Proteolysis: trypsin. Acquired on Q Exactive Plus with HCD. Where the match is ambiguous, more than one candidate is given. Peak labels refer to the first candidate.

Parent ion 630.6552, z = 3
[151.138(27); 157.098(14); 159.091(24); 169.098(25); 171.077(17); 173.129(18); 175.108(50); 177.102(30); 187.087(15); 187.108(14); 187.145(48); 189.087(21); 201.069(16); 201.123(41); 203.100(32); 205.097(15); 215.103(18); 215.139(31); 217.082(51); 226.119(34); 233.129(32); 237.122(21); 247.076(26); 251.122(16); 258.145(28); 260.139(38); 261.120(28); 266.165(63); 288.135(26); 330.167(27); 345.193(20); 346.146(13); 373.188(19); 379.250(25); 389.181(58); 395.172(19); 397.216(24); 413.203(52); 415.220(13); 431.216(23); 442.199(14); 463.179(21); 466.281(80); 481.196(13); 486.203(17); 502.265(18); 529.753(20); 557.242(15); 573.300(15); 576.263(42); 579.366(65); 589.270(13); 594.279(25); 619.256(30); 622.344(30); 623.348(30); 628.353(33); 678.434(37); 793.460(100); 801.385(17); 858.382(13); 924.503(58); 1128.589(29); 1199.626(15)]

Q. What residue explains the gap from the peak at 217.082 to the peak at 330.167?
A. Gap: 113.085 | Match: leucine or isoleucine (L/I) | Residue mass: 113.084

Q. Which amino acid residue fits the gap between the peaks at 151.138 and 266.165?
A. The interval measures 115.027 and matches aspartate (D), residue mass 115.027.

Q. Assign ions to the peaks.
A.
| m/z | ion |
|---|---|
| 151.138 | y1 |
| 266.165 | y2 |
| 379.250 | y3 |
| 466.281 | y4 |
| 579.366 | y5 |
| 678.434 | y6 |
| 793.460 | y7 |
| 924.503 | y8 |
| 1128.589 | y10 |
| 1199.626 | y11 |
| 217.082 | b2 |
| 330.167 | b3 |
| 431.216 | b4 |
| 594.279 | b5 |
| 413.203 | b4-H2O |
| 576.263 | b5-H2O |
| 801.385 | b8-H2O |
| 189.087 | a2 |
| 169.098 | internal PA |
| 173.129 | internal IS-CO |
| 177.102 | internal GF-CO |
| 187.108 | internal DV-CO |
| 187.145 | internal IT-CO |
| 201.123 | internal IS |
| 205.097 | internal GF |
| 215.103 | internal DV |
| 215.139 | internal IT |
| 226.119 | internal PAG |
| 247.076 | internal MD |
| 346.146 | internal MDV |
| 373.188 | internal PAGF |
| 389.181 | internal YPAG |
| 415.220 | internal DVIS |
| 619.256 | internal PAGFMD |

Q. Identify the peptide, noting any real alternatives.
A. TDITYPAGFMDVISIDK(+4) (very strong)

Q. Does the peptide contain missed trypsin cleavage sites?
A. The peptide contains none.